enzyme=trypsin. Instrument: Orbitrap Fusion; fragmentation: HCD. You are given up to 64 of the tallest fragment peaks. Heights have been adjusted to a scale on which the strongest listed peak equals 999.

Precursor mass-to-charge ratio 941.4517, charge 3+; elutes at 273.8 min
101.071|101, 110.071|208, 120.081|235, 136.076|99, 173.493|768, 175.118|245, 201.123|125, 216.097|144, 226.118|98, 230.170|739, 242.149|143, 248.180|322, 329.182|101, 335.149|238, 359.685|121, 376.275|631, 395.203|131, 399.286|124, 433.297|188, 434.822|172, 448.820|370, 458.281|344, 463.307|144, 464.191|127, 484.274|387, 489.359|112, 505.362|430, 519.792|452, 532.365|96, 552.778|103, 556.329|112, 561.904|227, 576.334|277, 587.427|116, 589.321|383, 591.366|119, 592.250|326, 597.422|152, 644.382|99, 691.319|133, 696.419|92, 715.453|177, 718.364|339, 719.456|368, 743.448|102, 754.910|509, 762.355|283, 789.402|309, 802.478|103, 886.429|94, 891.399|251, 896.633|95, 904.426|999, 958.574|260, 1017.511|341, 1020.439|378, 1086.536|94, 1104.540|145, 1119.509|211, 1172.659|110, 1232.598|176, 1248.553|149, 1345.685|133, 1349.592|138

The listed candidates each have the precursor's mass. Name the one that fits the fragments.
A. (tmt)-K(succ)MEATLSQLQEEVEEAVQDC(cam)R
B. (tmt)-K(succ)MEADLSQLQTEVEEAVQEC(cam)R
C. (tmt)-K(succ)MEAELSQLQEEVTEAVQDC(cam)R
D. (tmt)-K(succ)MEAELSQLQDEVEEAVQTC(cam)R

B, (tmt)-K(succ)MEADLSQLQTEVEEAVQEC(cam)R. Totals of matched b and y ions: 8 for A, 23 for B, 8 for C and 8 for D.

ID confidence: strong, 90%
Explained peaks: 175.118 = y1, 335.149 = y2, 464.191 = y3, 592.250 = y4, 691.319 = y5, 762.355 = y6, 891.399 = y7, 1020.439 = y8, 1119.509 = y9, 1248.553 = y10, 1349.592 = y11, 458.281 = b1, 589.321 = b2, 718.364 = b3, 359.685 = b3 2+, 789.402 = b4, 395.203 = b4 2+, 904.426 = b5, 1017.511 = b6, 1104.540 = b7, 552.778 = b7 2+, 1232.598 = b8, 1345.685 = b9, 1086.536 = b7-H2O, 201.123 = internal LS, 216.097 = internal SQ, 242.149 = internal QL, 329.182 = internal LSQ, 101.071 = immonium Q, 230.170 = tag ion